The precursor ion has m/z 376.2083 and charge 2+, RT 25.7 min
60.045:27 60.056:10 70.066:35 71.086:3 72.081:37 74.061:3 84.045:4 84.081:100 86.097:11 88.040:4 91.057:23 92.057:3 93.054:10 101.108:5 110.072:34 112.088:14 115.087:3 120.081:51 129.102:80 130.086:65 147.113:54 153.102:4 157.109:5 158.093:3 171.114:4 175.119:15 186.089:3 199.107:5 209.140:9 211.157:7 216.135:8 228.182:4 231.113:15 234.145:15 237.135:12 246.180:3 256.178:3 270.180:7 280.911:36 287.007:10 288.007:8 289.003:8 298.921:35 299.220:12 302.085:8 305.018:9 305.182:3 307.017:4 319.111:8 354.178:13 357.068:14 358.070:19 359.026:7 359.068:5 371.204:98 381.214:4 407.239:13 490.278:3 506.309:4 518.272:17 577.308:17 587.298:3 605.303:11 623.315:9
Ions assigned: {"147.113": "y1", "234.145": "y2", "381.214": "y3", "186.089": "b2", "371.204": "b4", "518.272": "b5", "605.303": "b6", "129.102": "y1-18", "130.086": "y1-17", "216.135": "y2-18", "354.178": "b4-17", "587.298": "b6-18", "158.093": "a2", "490.278": "a5", "577.308": "a6", "60.045": "imm S", "84.081": "imm K-17", "101.108": "imm K", "120.081": "imm F"}
Interpretation: ANGKFSK
Assignment confidence: favoured

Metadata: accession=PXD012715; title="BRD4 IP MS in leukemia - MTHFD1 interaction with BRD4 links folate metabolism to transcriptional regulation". This one is from Homo sapiens. Experimental condition: material: nuclear extract of leukemia cells; treatment: anti-BRD4 pull-down; extract: BRD4 immunopurification, on-bead digest. Proteins were cut into peptides with trypsin. Spectra were recorded on Q Exactive using HCD fragmentation.